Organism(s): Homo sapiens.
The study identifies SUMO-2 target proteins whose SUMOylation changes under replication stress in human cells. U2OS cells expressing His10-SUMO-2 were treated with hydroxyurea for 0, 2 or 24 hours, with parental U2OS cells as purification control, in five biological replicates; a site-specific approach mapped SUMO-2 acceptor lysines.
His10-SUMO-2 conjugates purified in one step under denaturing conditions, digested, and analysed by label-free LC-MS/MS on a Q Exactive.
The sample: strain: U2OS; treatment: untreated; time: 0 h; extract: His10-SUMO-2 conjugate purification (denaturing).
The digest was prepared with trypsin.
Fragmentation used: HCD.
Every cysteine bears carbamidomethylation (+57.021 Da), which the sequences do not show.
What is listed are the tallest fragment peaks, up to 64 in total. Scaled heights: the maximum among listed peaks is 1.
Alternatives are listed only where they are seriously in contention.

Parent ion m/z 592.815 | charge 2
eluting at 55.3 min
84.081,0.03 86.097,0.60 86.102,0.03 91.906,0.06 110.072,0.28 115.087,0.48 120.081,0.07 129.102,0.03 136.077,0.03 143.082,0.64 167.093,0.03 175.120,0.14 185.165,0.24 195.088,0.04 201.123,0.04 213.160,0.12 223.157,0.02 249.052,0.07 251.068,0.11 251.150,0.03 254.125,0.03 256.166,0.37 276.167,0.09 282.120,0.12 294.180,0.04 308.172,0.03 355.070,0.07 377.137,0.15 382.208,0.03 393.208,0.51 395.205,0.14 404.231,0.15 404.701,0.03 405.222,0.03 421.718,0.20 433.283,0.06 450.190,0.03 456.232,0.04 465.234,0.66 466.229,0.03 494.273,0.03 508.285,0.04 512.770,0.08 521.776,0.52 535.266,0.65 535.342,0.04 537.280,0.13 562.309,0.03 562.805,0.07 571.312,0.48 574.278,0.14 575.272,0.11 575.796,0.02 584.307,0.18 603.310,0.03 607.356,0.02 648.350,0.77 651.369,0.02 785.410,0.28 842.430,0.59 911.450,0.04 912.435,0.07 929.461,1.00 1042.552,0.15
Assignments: y8 (929.461), y5 (648.350), y8 2+ (465.234), y4 (535.266), b1 (143.082), imm(L/I) (86.097), y7 (842.430), y9 2+ (521.776), y6 2+ (393.208), a1 (115.087), b2 (256.166), imm(H) (110.072), y6 (785.410), y7 2+ (421.718), y9 (1042.552), y1 (175.120), LSGH internal (395.205), b5 (537.280), SGH internal (282.120), y2 (276.167), y9-H2O 2+ (512.770), y8-NH3 (912.435), GH internal (195.088), y8-H2O 2+ (456.232), y8-H2O (911.450), LS internal (201.123), GH-CO internal (167.093), HL internal (251.150), GHL internal (308.172), b4-H2O (382.208), HL-CO internal (223.157)
Interpretation: [+43.0058]-VLSGHLMQTR
Assignment confidence: very high
Matched intensity: 77% | Cleavages seen: 8 of 9 | Source protein: Zinc finger CCCH domain-containing protein 14 (ZC3H14, Q6PJT7) | Location: 496-505 | Taxon: Homo sapiens | Measured neutral mass: 1183.615 Da | Residues whose order the peaks leave open: M7-Q8